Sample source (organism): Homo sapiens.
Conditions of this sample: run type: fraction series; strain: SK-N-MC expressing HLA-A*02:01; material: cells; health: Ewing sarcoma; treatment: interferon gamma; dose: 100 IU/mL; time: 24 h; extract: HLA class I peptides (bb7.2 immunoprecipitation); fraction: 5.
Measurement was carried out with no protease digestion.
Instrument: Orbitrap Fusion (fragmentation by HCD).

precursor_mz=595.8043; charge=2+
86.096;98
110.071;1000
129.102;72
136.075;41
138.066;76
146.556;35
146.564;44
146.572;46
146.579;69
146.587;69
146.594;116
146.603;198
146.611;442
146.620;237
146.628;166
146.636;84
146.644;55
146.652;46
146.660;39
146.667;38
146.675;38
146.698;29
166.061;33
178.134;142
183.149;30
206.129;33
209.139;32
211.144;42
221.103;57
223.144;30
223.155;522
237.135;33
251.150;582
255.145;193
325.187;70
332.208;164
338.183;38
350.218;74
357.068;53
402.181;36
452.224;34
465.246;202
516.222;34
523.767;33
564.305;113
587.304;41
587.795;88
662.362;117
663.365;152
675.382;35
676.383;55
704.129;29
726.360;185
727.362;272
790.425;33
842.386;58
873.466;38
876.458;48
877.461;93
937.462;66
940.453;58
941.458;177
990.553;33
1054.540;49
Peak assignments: immonium L/I = 86.096; immonium H = 110.071; int(PL-CO) = 183.149; int(PL) = 211.144; a(2) = 223.155; y(2)-H2O = 237.135; b(2) = 251.150; y(2) = 255.145; int(PLN) = 325.187; b(3)-H2O = 332.208; y(3)-CH4SO = 338.183; b(3) = 350.218; y(3) = 402.181; y(4)-CH4SO = 452.224; b(4) = 465.246; y(4) = 516.222; y(6)-CH4SO = 662.362; b(6) = 675.382; y(6) = 726.360; y(8)-CH4SO = 876.458; y(8) = 940.453
Proposed peptides:
- HLVDPLNM(ox)HV (confident)
Modifications: oxidation on M8; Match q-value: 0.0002; Species: Homo sapiens